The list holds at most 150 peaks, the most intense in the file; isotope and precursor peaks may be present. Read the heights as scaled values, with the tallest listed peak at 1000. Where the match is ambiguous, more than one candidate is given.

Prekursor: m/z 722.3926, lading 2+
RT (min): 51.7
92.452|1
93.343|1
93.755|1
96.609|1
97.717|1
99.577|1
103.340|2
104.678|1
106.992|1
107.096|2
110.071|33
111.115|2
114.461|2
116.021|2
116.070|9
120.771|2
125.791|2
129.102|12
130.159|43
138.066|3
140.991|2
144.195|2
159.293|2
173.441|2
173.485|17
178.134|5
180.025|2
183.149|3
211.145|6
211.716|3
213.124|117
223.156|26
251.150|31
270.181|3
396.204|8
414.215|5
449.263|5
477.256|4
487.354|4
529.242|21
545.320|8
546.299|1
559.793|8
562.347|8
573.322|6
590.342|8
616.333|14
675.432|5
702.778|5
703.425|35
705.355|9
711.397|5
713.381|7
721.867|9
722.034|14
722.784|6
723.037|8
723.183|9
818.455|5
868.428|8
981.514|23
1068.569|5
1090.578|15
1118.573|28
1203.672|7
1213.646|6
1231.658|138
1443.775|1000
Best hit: HLYDPKNHILPP
How sure: very likely, 90%
Mods: none | Chemical formula: C68H102N18O17 | Calculated monoisotopic mass: 1442.7670 Da | Cleavages seen: 7 of 11 | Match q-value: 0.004 | From protein: Calponin-2 (CNN2, Q99439) | Precursor neutral mass: 1442.771 Da
Ions assigned:
116.070,y1
213.124,y2
251.150,b2
414.215,b3
529.242,b4
868.428,b7
1118.573,b9
559.793,b9^2
1231.658,b10
616.333,b10^2
396.204,b3-H2O
1213.646,b10-H2O
223.156,a2
1090.578,a9
1203.672,a10
713.381,precursor-H2O^2
1443.775,precursor
477.256,internal PKNH
590.342,internal PKNHI
703.425,internal PKNHIL
110.071,immonium H

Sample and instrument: The sample under study is from Homo sapiens. Conditions of this sample: run type: fraction series; strain: SK-N-MC expressing HLA-A*02:01; material: cells; health: Ewing sarcoma; treatment: untreated; extract: HLA class I peptides (bb7.2 immunoprecipitation); fraction: 9. Measurement was carried out with no protease digestion. Note that the instrument was Orbitrap Fusion.